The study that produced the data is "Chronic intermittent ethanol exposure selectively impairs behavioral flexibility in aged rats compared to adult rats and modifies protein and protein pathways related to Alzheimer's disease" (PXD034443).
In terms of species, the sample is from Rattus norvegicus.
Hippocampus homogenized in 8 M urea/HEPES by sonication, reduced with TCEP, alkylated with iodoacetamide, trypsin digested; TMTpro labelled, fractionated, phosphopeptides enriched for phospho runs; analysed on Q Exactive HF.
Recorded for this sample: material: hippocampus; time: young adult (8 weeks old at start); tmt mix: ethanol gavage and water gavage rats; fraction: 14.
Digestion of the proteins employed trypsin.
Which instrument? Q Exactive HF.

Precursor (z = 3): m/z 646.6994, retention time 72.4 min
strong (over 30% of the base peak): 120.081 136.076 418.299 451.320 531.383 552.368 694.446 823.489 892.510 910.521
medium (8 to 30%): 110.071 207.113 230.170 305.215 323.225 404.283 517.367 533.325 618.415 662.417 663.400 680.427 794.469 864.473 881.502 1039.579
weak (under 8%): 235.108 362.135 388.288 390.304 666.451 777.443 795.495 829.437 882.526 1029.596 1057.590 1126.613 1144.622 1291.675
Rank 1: [+304.2071]-LLYESFSNQTK[+304.2071], 99%
Mods: a TMTpro tag on the N-terminus and a TMTpro tag on K11; Elemental formula: C76[13C]14H142N16[15N]4O26; Calculated mass: 1937.0755 Da; Precursor error: +0.4 ppm; Share of listed intensity explained: 86%; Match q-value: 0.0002; Precursor neutral mass: 1937.076 Da; Order not fixed by the main ion series: none
What each peak is: 451.320 [y1], 552.368 [y2], 680.427 [y3], 794.469 [y4], 881.502 [y5], 418.299 [b1], 531.383 [b2], 694.446 [b3], 823.489 [b4], 910.521 [b5], 1057.590 [b6], 1144.622 [b7], 662.417 [y3-H2O], 663.400 [y3-NH3], 777.443 [y4-NH3], 864.473 [y5-NH3], 892.510 [b5-H2O], 1039.579 [b6-H2O], 1126.613 [b7-H2O], 390.304 [a1], 666.451 [a3], 795.495 [a4], 882.526 [a5], 1029.596 [a6], 207.113 [int(SF-CO)], 235.108 [int(SF)], 120.081 [Imm-F], 136.076 [Imm-Y], 305.215 [intact tag]